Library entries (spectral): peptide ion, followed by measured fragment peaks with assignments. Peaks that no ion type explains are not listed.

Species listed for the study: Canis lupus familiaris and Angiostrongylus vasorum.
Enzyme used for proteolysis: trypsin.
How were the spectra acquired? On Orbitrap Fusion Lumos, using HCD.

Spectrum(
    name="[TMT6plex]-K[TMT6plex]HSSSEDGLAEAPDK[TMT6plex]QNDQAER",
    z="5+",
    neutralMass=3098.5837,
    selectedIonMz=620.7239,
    peak_list={643.839: (100, "b8++"), 715.363: (56, "y10++"), 615.329: (33, "b7++"), 700.380: (33, "b9++"), 609.324: (21, "y8++"), 735.899: (17, "b10++"), 750.882: (15, "y11++"), 850.921: (14, "y13++"), 175.118: (13, "y1+"), 815.403: (12, "y12++"), 503.255: (12, "y4+"), 666.838: (8, "y9++"), 800.420: (8, "b11++"), 477.245: (7, "y10+++"), 732.325: (6, "y6+"), 618.283: (6, "y5+"), 493.293: (6, "b5++"), 927.475: (6, "internal-PDK[TMT6plex]QND"), 429.562: (5, "b8+++"), 362.747: (5, "b2++"), 230.169: (5, "intact tag"), 449.778: (5, "b4++"), 806.397: (5, "y12-H2O++"), 406.262: (5, "b3++"), 557.815: (5, "b6++"), 102.055: (4, "immonium E")}
)
Estimated probability: 0.99

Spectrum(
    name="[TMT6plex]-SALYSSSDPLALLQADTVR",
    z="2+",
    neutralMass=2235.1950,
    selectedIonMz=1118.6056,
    peak_list={1197.701: (100, "y11+ isotope"), 1196.698: (77, "y11+"), 388.239: (49, "b2+"), 501.323: (41, "b3+"), 1040.509: (40, "b8+"), 375.234: (33, "y3+"), 230.170: (33, "intact tag"), 317.202: (25, "b1+"), 175.118: (18, "y1+"), 664.386: (18, "b4+"), 473.328: (15, "a3+"), 360.244: (14, "a2+"), 751.417: (12, "b5+"), 1573.820: (9, "y15+ isotope"), 289.207: (9, "a1+"), 636.392: (8, "a4+"), 211.144: (8, "internal-PL"), 395.264: (8, "internal-PLAL"), 802.440: (7, "y7+"), 282.181: (7, "internal-PLA"), 1022.494: (7, "b8-H2O+"), 1251.651: (6, "b10+ isotope"), 183.149: (6, "internal-PL-CO"), 1486.795: (6, "y14+ isotope"), 1321.683: (6, "b11+"), 1110.100: (5, "p-NH3++"), 986.563: (5, "y9+"), 838.452: (5, "b6+"), 1572.813: (5, "y15+"), 326.170: (5, "internal-DPL"), 274.187: (5, "y2+"), 1312.727: (4, "y12+ isotope"), 1250.646: (4, "b10+"), 508.348: (4, "internal-PLALL"), 925.484: (4, "b7+"), 561.298: (4, "y5+"), 689.357: (4, "y6+"), 370.228: (4, "b2-H2O+"), 1311.725: (4, "y12+"), 242.149: (3, "internal-LQ"), 915.524: (3, "y8+"), 1485.781: (3, "y14+"), 257.160: (3, "y2-NH3+"), 1178.687: (3, "y11-H2O+"), 201.123: (3, "internal-TV")}
)
Estimated probability: 0.99

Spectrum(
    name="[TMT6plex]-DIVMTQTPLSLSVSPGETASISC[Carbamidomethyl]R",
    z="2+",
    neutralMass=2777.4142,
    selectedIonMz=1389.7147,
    peak_list={345.196: (100, "b1+"), 557.348: (86, "b3+"), 458.280: (80, "b2+"), 1760.877: (42, "y17+"), 430.285: (39, "a2+"), 1077.496: (36, "y10+"), 917.493: (33, "b6+"), 230.169: (32, "intact tag"), 688.387: (29, "b4+"), 1164.528: (20, "y11+"), 1018.539: (19, "b7+"), 175.118: (18, "y1+"), 789.434: (17, "b5+"), 529.353: (15, "a3+"), 422.181: (15, "y3+"), 794.379: (13, "y7+"), 1000.534: (12, "b7-H2O+"), 335.150: (11, "y2+")}
)
Estimated probability: 0.99